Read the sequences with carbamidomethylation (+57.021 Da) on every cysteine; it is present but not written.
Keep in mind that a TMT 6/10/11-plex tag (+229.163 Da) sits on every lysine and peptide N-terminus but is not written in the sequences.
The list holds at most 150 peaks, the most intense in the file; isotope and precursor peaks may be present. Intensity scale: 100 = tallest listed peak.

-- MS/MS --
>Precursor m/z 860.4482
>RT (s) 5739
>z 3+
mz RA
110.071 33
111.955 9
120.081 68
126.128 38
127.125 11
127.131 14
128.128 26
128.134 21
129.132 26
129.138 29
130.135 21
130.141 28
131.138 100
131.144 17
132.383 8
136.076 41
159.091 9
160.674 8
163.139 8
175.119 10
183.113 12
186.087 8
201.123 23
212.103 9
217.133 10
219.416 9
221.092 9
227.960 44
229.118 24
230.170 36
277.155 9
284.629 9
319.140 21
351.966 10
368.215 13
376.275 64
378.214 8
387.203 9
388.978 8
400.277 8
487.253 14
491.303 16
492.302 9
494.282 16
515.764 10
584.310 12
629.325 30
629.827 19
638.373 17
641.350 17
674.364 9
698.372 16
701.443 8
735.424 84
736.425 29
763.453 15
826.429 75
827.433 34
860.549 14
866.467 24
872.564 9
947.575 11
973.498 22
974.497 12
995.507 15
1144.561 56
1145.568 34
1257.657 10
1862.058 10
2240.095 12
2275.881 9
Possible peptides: {"TYFGQFGNIVEVEMPFDK": "99%"}
Mods: only the fixed ones | Formula: C115[13C]8H181N23[15N]2O33S | Monoisotopic mass: 2578.3183 Da | Precursor error: +1.7 ppm | Intensity explained: 73% | Backbone bonds with an ion: 13 of 17 | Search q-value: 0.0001 | Taxon: Drosophila melanogaster | Measured neutral mass: 2578.323 Da | Order not shown by the fragments: T1-Y2, G7-N8, V10-V12
Peak labels: reporter ion 131.138, y4 735.424, b5 826.429, F immonium 120.081, y1 376.275, b8 1144.561, Y immonium 136.076, reporter ion 126.128, cleaved tag 230.170, b8 M+1 1145.568, b5 M+1 827.433, y4 M+1 736.425, reporter ion 129.138, reporter ion 130.141, reporter ion 129.132, reporter ion 128.128, y5 866.467, VE internal 229.118, VE-CO internal 201.123, b6 973.498, FGN internal 319.140, reporter ion 130.135, reporter ion 128.134, b3 641.350, reporter ion 131.144, y3 638.373, y2 491.303, b2 494.282, b4 698.372, y6 995.507, reporter ion 127.131, y4^2 368.215, b6 M+1 974.497, reporter ion 127.125, b9 1257.657, y2 M+1 492.302, GQ internal 186.087

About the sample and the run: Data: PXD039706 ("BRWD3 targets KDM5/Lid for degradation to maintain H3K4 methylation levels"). The material is from Drosophila melanogaster. 18-24 h embryos lysed in NP40 buffer; anti-HA magnetic bead IP; methanol/chloroform precipitation, trypsin digestion, TMT10plex labelling, pooled; MudPIT (C18/SCX) nanoLC-MS/MS with data-dependent HCD on Orbitrap. Sample conditions: material: embryos; time: 18-24 h after egg laying; extract: anti-HA immunoprecipitation; mixed conditions: BRWD3-HA IP and Oregon-R control IP, 3 replicates each. Digested with trypsin. Spectra from Orbitrap Fusion, fragmentation method HCD.